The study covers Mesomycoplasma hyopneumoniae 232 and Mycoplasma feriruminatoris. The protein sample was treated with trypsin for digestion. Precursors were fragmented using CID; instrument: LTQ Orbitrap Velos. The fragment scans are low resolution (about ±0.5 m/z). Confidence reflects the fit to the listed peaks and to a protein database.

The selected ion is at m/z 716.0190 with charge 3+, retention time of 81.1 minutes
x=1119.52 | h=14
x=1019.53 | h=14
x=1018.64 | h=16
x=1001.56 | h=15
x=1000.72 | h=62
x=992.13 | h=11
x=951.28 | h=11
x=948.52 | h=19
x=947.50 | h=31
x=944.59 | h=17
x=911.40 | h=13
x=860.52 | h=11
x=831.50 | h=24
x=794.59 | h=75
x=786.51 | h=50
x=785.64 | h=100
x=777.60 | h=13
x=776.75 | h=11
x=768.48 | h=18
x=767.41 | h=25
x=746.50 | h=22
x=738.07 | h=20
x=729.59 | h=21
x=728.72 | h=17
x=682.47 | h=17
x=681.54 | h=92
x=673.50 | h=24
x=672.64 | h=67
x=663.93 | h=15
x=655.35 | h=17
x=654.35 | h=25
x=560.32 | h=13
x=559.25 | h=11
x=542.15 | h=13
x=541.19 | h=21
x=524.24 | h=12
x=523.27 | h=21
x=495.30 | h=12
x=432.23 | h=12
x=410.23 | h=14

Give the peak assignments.
432.23 y4, 746.50 y6, 860.52 y7, 947.50 y8, 1018.64 y9, 1119.52 y10, 681.54 y12^2, 738.07 y13^2, 794.59 y14^2, 559.25 b5, 785.64 b7, 951.28 b17^2, 1000.72 b18^2, 654.35 b6-H2O, 560.32 y5 or y10^2, 672.64 b6 or y12-H2O^2, 786.51 b7+i, 948.52 y8+i

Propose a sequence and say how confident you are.
ENDSILINQTASNWQDAVK
ID confidence: confident, 99%

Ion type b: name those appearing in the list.
b5, b7, b17 and b18.

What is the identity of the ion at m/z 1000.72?
It is b18^2 at m/z 1000.72: the first 18 residues (ENDSILINQTASNWQDAV), charge 2+.